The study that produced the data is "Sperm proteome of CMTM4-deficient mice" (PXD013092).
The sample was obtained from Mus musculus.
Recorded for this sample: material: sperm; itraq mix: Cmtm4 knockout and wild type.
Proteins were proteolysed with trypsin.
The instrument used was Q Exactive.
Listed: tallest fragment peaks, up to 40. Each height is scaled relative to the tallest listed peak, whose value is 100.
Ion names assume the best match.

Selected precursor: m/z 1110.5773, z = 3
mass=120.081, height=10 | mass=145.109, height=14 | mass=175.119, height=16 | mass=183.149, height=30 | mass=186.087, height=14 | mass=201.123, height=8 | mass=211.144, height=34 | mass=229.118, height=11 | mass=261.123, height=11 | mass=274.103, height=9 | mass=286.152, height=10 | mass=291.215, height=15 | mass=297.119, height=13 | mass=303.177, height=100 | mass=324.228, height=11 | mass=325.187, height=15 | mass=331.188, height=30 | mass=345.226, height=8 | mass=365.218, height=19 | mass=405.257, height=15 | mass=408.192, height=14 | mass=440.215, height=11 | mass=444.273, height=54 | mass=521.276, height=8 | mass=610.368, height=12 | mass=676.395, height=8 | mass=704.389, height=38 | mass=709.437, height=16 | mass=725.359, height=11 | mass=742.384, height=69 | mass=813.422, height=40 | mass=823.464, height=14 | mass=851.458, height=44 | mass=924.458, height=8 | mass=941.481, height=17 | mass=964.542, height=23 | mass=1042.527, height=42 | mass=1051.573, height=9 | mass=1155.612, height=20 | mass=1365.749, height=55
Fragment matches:
m/z 175.12: y1+
m/z 303.18: y2+
m/z 742.38: y6+
m/z 813.42: y7+
m/z 941.48: y8+
m/z 1042.53: y9+
m/z 1155.61: y10+
m/z 1365.75: y12+
m/z 331.19: b1+
m/z 444.27: b2+
m/z 704.39: b4+
m/z 851.46: b5+
m/z 964.54: b6+
m/z 1051.57: b7+
m/z 286.15: y2-NH3+
m/z 725.36: y6-NH3+
m/z 924.46: y8-NH3+
m/z 676.40: a4+
m/z 823.46: a5+
m/z 183.15: internal LP-CO
m/z 186.09: internal GQ
m/z 201.12: internal LS
m/z 211.14: internal LP
m/z 229.12: internal VE
m/z 261.12: internal PY
m/z 274.10: internal SGE
m/z 324.23: internal PLL
m/z 325.19: internal PVQ
m/z 408.19: internal PYF
m/z 440.22: internal PVQD
m/z 521.28: internal LPYF
m/z 120.08: immonium F
m/z 145.11: intact tag
Top candidate: [+144.1021]-WLPYFLSGESGVVEGQAPLLTQAPVQDQR [firm]
Modified residues: an iTRAQ 4-plex tag on the N-terminus
Backbone bonds with an ion: 14 of 28
Protein match: Actin-like 11 (Actl11, Q9D5V1)
Taxon: Mus musculus
Observed mass: 3328.710 Da